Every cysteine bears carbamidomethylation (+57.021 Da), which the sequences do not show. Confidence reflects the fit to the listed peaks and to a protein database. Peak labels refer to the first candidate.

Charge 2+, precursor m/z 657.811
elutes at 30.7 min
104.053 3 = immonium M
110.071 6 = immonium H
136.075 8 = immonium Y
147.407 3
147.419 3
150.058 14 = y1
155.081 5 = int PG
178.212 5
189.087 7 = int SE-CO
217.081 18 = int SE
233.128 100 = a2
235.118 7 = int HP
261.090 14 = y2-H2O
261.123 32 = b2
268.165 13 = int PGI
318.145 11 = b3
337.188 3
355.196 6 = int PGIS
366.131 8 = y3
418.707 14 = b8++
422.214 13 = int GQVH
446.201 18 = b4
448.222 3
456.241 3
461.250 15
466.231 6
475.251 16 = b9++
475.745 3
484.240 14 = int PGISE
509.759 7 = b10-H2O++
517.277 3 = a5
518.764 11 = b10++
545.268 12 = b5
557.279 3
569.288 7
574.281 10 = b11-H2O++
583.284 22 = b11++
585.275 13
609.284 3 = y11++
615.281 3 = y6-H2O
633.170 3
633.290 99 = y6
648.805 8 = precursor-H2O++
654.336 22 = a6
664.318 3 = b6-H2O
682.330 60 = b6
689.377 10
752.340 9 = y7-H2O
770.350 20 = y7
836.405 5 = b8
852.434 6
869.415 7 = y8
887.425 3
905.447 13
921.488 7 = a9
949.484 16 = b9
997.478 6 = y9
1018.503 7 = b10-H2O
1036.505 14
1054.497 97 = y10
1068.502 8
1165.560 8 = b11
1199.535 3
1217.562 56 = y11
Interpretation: PYGQVHPGISEM (prob. 0.99)
Modifications: none
Calculated monoisotopic mass: 1313.6074 Da
Share of listed intensity explained: 87%
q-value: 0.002
Observed mass: 1313.607 Da
Peptide ends: one end was not made by the enzyme
Residues whose order the peaks leave open: P7-G8

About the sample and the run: Sample details: run type: standard; material: synthetic tryptic peptide pool. Fragmentation: HCD; instrument: Orbitrap Fusion ETD. The peptides are synthetic standards.